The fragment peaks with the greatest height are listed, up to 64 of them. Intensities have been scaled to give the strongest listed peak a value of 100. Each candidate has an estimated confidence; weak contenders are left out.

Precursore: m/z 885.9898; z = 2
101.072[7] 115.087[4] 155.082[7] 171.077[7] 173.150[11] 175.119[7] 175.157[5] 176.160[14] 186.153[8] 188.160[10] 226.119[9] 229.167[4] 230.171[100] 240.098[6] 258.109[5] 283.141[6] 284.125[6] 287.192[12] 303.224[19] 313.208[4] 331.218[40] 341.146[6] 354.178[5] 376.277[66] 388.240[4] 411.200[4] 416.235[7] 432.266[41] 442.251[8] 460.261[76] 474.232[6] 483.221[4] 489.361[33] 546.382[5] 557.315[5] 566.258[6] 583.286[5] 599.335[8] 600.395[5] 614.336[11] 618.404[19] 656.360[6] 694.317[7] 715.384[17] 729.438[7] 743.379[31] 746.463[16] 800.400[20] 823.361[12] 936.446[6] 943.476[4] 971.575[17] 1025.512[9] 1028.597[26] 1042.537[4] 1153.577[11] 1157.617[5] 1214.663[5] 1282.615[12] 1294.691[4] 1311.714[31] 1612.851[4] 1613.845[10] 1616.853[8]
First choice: [TMT6plex]-TEPGEGPQQEIK[TMT6plex] (prob. 99%)
Precursor error: +4.8 ppm
Share of listed intensity explained: 80%
Cleavages seen: 10 of 11
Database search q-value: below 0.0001
From protein: Striated muscle-specific serine/threonine-protein kinase (Speg, Q62407)
Residues: 585-596
Taxon: Mus musculus
Observed mass: 1769.965 Da
Residues whose order the peaks leave open: P7-Q8
Assigned peaks: tag ion = 230.171, b2 = 460.261, y1 = 376.277, a2 = 432.266, b1 = 331.218, y2 = 489.361, b5 = 743.379, y10 = 1311.714, y7 = 1028.597, b6 = 800.400, a1 = 303.224, y3 = 618.404, y6 = 971.575, a5 = 715.384, y4 = 746.463, b10 = 1282.615, b4 = 614.336, b9 = 1153.577, b8 = 1025.512, int PQ = 226.119, b2-H2O = 442.251, int PG = 155.082, y4-NH3 = 729.438, imm. Q = 101.072, int PGEGPQ = 566.258, y10(2+) = 656.360, int GPQ = 283.141, int QE-H2O = 240.098, int PGEG = 341.146, int EPG = 284.125, y9 = 1214.663, b3 = 557.315, int QE = 258.109, int PQQ = 354.178, y3-H2O = 600.395, y10-NH3 = 1294.691, int GPQQ = 411.200, int PQQE = 483.221

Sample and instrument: Derived from Mus musculus. Sample conditions: material: skeletal muscle. The protease used was trypsin. Tandem mass spectra were obtained on Q Exactive HF.